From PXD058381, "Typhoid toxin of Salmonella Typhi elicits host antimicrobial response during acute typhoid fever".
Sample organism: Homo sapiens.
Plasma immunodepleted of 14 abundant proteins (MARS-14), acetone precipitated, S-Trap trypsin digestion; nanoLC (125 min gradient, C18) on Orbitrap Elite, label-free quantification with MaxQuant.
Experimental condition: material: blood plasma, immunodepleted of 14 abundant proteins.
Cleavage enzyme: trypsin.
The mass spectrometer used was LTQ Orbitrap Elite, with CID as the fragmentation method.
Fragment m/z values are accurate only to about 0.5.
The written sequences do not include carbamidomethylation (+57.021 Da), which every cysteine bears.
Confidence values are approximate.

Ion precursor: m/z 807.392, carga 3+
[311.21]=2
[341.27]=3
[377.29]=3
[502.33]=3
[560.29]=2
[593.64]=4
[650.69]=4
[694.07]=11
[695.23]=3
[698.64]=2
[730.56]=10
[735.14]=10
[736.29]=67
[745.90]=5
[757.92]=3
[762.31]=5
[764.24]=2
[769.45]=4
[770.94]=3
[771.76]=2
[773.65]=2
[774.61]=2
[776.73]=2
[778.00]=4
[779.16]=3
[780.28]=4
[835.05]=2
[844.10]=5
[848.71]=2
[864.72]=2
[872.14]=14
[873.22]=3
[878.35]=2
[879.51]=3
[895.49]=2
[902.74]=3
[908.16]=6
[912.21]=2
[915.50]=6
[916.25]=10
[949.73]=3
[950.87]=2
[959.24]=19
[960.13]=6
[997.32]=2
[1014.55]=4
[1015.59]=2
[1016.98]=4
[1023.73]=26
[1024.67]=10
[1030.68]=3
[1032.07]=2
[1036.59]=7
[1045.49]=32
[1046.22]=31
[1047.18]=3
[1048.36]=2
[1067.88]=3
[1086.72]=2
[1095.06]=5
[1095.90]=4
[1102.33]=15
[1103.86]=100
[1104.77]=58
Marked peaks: 694.07 y12++ | 735.14 b7+ | 736.29 y19+++ | 872.14 y15++ | 915.50 y16++ | 959.24 y17++ | 1023.73 y18++ or b18++ | 1103.86 y19++
Leading candidate: TICESSGIWSNPSPICQKLDK (0.99)
Modifications: only the fixed ones
Elemental formula: C103H166N28O35S2
Share of listed intensity explained: 44%
Bond coverage: 6 of 20
Neutral mass: 2419.154 Da
Order not fixed by the main ion series: T1-I2, C3-E4, I8-W9, S10-K21